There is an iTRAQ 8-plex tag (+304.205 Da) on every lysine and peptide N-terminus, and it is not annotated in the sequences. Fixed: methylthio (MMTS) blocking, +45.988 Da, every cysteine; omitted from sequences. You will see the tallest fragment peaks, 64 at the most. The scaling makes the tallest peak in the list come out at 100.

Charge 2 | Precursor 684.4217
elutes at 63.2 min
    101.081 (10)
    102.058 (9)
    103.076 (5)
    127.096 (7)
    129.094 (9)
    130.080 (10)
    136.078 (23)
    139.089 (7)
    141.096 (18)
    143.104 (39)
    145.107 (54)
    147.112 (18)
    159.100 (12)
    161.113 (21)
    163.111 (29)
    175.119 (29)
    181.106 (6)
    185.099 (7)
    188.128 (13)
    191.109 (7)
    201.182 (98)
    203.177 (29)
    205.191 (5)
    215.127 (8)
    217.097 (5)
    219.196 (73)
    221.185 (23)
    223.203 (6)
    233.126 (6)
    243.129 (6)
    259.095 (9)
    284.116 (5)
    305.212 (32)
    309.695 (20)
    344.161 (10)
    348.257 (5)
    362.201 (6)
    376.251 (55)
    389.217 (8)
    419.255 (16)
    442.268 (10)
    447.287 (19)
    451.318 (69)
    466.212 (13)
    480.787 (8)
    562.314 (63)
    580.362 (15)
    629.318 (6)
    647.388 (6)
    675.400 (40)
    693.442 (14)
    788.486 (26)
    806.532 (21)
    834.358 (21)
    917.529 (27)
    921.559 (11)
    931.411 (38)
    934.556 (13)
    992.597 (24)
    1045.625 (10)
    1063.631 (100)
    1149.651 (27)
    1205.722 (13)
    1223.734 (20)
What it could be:
- AADLLEK, 95%
Mods: only the fixed ones
Calculated mass: 1366.8281 Da
Cleavages seen: 6 of 6
Measured neutral mass: 1366.829 Da
Order not fixed by the main ion series: none
Fragment annotation:
    101.081 (10) "?"
    102.058 (9) "?"
    103.076 (5) "?"
    127.096 (7) "?"
    129.094 (9) "?"
    130.080 (10) "?"
    136.078 (23) "?"
    139.089 (7) "?"
    141.096 (18) "?"
    143.104 (39) "?"
    145.107 (54) "?"
    147.112 (18) "?"
    159.100 (12) "?"
    161.113 (21) "?"
    163.111 (29) "?"
    175.119 (29) "?"
    181.106 (6) "?"
    185.099 (7) "?"
    188.128 (13) "?"
    191.109 (7) "?"
    201.182 (98) "?"
    203.177 (29) "?"
    205.191 (5) "?"
    215.127 (8) "?"
    217.097 (5) "?"
    219.196 (73) "?"
    221.185 (23) "?"
    223.203 (6) "?"
    233.126 (6) "?"
    243.129 (6) "?"
    259.095 (9) "?"
    284.116 (5) "?"
    305.212 (32) "intact tag"
    309.695 (20) "?"
    344.161 (10) "?"
    348.257 (5) "a(1)"
    362.201 (6) "?"
    376.251 (55) "b(1)"
    389.217 (8) "?"
    419.255 (16) "?"
    442.268 (10) "?"
    447.287 (19) "b(2)"
    451.318 (69) "y(1)"
    466.212 (13) "?"
    480.787 (8) "?"
    562.314 (63) "b(3)"
    580.362 (15) "y(2)"
    629.318 (6) "?"
    647.388 (6) "?"
    675.400 (40) "b(4)"
    693.442 (14) "y(3)"
    788.486 (26) "b(5)"
    806.532 (21) "y(4)"
    834.358 (21) "?"
    917.529 (27) "b(6)"
    921.559 (11) "y(5)"
    931.411 (38) "?"
    934.556 (13) "?"
    992.597 (24) "y(6)"
    1045.625 (10) "?"
    1063.631 (100) "?"
    1149.651 (27) "?"
    1205.722 (13) "?"
    1223.734 (20) "?"

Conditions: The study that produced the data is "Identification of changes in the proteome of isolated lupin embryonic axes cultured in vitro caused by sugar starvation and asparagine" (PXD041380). Organisms in this study: Lupinus albus and Lupinus mutabilis. Recorded for this sample: material: embryonic axes; time: 96 h in vitro culture; medium: Heller medium. The proteins were cleaved with trypsin. Instrument of acquisition: Q Exactive.